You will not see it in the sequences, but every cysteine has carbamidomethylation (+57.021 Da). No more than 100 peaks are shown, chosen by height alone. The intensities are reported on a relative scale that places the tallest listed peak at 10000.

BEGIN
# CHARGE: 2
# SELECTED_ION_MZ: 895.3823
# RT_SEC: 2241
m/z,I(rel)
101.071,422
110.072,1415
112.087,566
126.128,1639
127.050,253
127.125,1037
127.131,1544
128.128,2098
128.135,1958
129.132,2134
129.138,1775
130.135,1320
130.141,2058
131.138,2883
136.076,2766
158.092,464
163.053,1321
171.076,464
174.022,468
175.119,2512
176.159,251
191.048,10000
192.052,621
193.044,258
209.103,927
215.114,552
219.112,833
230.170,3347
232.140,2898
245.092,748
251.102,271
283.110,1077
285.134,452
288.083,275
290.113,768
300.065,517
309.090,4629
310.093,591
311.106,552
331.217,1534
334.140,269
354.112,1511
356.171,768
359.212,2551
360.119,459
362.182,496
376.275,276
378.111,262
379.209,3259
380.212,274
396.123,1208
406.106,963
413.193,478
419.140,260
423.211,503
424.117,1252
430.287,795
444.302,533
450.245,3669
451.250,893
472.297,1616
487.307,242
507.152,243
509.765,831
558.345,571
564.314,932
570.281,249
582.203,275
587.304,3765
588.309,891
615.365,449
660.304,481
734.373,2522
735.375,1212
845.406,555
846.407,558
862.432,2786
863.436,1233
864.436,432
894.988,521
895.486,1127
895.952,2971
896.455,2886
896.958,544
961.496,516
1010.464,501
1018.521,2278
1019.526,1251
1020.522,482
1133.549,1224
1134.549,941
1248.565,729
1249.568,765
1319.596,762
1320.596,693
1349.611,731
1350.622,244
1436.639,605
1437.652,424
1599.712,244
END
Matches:
- (+43.01)-M(+15.99)YSTDDGVQFHAFGR (prob. 99%)
Mods: carbamylation on the N-terminus and oxidation on M1
Formula: C77H108N22O26S
Monoisotopic mass: 1788.7526 Da
Precursor error: -1.4 ppm
Explained intensity: 53%
Species: Homo sapiens
Measured neutral mass: 1788.750 Da
Stretches of unproven order: none
Fragment ions: [(175.119, "y_1"), (232.140, "y_2"), (379.209, "y_3"), (450.245, "y_4"), (587.304, "y_5"), (734.373, "y_6"), (862.432, "y_7"), (961.496, "y_8"), (1018.521, "y_9"), (509.765, "y_9++"), (1133.549, "y_10"), (1248.565, "y_11"), (1349.611, "y_12"), (1599.712, "y_14"), (191.048, "b_1"), (354.112, "b_2"), (158.092, "y_1-NH3"), (215.114, "y_2-NH3"), (362.182, "y_3-NH3"), (570.281, "y_5-NH3"), (845.406, "y_7-NH3"), (423.211, "y_7-NH3++"), (290.113, "b_2-CH4SO"), (163.053, "a_1"), (209.103, "int. HA"), (219.112, "int. AF"), (251.102, "int. YS"), (285.134, "int. FH"), (288.083, "int. DDG"), (356.171, "int. FHA"), (413.193, "int. QFH"), (419.140, "int. STDD"), (101.071, "imm(Q)"), (110.072, "imm(H)"), (112.087, "imm(R-NH3)"), (136.076, "imm(Y)"), (192.052, "b_1 iso1"), (380.212, "y_3 iso1"), (451.250, "y_4 iso1"), (588.309, "y_5 iso1"), (735.375, "y_6 iso1"), (846.407, "y_7-NH3 iso1"), (863.436, "y_7 iso1"), (864.436, "y_7 iso2"), (1019.526, "y_9 iso1"), (1020.522, "y_9 iso2"), (1134.549, "y_10 iso1"), (1249.568, "y_11 iso1"), (1350.622, "y_12 iso1")]

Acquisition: Organism: Homo sapiens. Sample conditions: strain: U1810; material: lung cancer cell line cells; time: 32 h after transfection; method: TMT-10plex, HiRIEF, Q Exactive. Protein cleavage by trypsin. The spectra were recorded with HCD fragmentation.